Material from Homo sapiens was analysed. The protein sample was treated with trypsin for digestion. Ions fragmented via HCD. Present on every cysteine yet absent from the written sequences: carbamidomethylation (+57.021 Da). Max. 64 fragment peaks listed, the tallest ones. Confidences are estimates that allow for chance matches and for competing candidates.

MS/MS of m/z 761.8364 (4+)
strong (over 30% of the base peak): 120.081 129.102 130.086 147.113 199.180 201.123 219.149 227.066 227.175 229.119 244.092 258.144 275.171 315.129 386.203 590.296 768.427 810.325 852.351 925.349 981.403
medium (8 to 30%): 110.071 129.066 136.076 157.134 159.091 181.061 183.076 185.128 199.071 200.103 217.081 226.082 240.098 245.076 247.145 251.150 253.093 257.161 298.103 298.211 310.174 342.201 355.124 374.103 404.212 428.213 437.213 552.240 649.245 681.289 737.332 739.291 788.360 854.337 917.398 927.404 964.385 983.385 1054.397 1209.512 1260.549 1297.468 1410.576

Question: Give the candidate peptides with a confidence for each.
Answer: ADLHDEEDEQDILLAQDLEDM[+15.9949]WEQK
Reliability: 99%
Could also be: none

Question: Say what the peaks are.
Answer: int(AQD) 315.129, b8 925.349, y1-NH3 130.086, y1 147.113, y1-H2O 129.102, y6 852.351, y2-NH3 258.144, y3-H2O 386.203, y7 981.403, y2 275.171, b7 810.325, y4 590.296, int(DIL) 342.201, imm(W) 159.091, y5 737.332, y2-H2O 257.161, b9 1054.397, b6 681.289, imm(H) 110.071, b11 1297.468, int(LAQD) 428.213, y6-CH4SO 788.360, y3 404.212, b5 552.240, y7-CH4SO 917.398, y9 1209.512, b4 437.213, int(LLA) 298.211, b11^2 649.245, b12 1410.576, y7-NH3 964.385